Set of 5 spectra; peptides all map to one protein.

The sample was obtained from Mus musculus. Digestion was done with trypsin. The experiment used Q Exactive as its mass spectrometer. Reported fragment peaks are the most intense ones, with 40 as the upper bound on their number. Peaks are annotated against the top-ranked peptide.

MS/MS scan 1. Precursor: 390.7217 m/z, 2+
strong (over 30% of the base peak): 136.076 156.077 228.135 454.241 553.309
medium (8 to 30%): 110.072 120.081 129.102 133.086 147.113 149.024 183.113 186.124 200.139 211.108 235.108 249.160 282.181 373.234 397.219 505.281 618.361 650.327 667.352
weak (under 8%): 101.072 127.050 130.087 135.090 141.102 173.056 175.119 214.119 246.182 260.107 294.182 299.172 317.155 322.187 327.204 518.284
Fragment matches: 156.077 is y1+, 228.135 is b2+, 454.241 is y5+, 553.309 is y6+, 211.108 is b2-NH3+, 667.352 is y7+, 110.072 is imm(H), 397.219 is y4+, 200.139 is a2+, 650.327 is y7-NH3+, 186.124 is internal NV-CO, 214.119 is internal NV, 327.204 is b3+, 299.172 is internal GGLA, 322.187 is y3-H2O+
Plausible peptides:
#1 LNVGGLAH (prob. 99%)

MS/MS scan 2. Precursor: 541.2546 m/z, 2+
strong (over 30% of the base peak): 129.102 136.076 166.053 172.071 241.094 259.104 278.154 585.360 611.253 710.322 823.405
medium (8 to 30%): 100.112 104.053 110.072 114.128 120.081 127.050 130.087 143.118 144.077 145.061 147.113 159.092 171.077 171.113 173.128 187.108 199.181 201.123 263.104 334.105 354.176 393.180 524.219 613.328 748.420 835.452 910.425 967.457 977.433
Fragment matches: 710.322 is y6+, 611.253 is y5+, 241.094 is b3-H2O+, 172.071 is b2+, 278.154 is y2+, 823.405 is y7+, 129.102 is y1-H2O+, 259.104 is b3+, 147.113 is y1+, 144.077 is a2+, 130.087 is y1-NH3+, 173.128 is internal SI-CO, 104.053 is imm(M), 187.108 is internal VS, 393.180 is y3+, 127.050 is internal GS-H2O, 201.123 is internal SI, 334.105 is internal SMN(deam), 354.176 is b4-H2O+, 967.457 is y9+, 145.061 is internal GS, 524.219 is y4+
Plausible peptides:
#1 NGSIVSMN(deam)MK (prob. 99%)

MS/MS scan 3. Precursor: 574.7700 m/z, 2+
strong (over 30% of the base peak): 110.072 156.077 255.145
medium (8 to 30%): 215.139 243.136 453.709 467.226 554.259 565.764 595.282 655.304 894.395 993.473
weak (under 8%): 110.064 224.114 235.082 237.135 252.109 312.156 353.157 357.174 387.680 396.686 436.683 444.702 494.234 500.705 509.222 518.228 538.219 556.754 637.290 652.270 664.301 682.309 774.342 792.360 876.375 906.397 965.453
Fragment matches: 156.077 is y1+, 255.145 is y2+, 110.072 is imm(H), 894.395 is b8+, 655.304 is y6+, 453.709 is y8++, 565.764 is p-H2O++, 215.139 is a2+, 467.226 is y4+, 993.473 is b9+, 243.136 is b2+, 595.282 is b5+, 554.259 is y5+, 396.686 is y7++, 876.375 is b8-H2O+, 252.109 is internal NH, 494.234 is b4+, 518.228 is y9++, 792.360 is y7+, 906.397 is y8+, 509.222 is y9-H2O++, 664.301 is b6-H2O+, 682.309 is b6+, 224.114 is internal NH-CO, 237.135 is y2-H2O+, 312.156 is internal PDV, 353.157 is internal NHT, 357.174 is b3+, 387.680 is y7-H2O++, 444.702 is y8-H2O++, 637.290 is y6-H2O+, 774.342 is y7-H2O+
Plausible peptides:
#1 LENHTSPDVH (prob. 99%)

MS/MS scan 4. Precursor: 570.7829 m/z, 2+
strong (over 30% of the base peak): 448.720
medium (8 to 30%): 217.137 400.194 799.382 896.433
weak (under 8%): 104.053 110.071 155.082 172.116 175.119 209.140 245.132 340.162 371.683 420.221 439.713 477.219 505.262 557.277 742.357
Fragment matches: 448.720 is y10++, 217.137 is a2+, 896.433 is y10+, 799.382 is y9+, 400.194 is y9++, 557.277 is y5+, 245.132 is b2+, 371.683 is y8++, 439.713 is y10-H2O++, 104.053 is imm(M), 175.119 is y1+, 420.221 is y4+, 742.357 is y8+, 110.071 is imm(H), 155.082 is internal PG, 340.162 is internal PGGGA, 505.262 is y11++, 477.219 is internal PGGGAH
Plausible peptides:
#1 MLPGGGAHGSTR (prob. 99%)

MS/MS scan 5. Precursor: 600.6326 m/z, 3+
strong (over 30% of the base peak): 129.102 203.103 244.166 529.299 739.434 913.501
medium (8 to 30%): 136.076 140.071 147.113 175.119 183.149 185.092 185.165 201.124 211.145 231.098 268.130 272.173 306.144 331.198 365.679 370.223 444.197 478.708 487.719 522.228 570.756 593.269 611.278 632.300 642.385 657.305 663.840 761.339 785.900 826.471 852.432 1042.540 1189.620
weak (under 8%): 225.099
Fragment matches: 529.299 is y5+, 739.434 is y7+, 203.103 is a2+, 244.166 is y2+, 913.501 is y9+, 129.102 is y1-H2O+, 231.098 is b2+, 444.197 is b7++, 183.149 is internal PL-CO, 331.198 is y3+, 611.278 is b5+, 1042.540 is y10+, 185.092 is internal SP, 522.228 is b9-H2O++, 306.144 is b5++, 147.113 is y1+, 370.223 is y7++, 1189.620 is y11+, 642.385 is y6+, 826.471 is y8+, 487.719 is b8++, 593.269 is b5-H2O+, 663.840 is y12++, 211.145 is internal PL, 570.756 is b10-H2O++, 478.708 is b8-H2O++
Plausible peptides:
#1 TEKN(deam)HFESSPLPTSPK (prob. 98%)

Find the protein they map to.
Potassium voltage-gated channel subfamily B member 1 (Kcnb1, Q03717).

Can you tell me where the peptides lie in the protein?
LNVGGLAH (35-42), NGSIVSMNMK (442-451), TEKNHFESSPLPTSPK (791-806), LENHTSPDVH (832-841), MLPGGGAHGSTR (842-853).

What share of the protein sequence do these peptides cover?
They account for 56 of the protein's 857 residues (7%).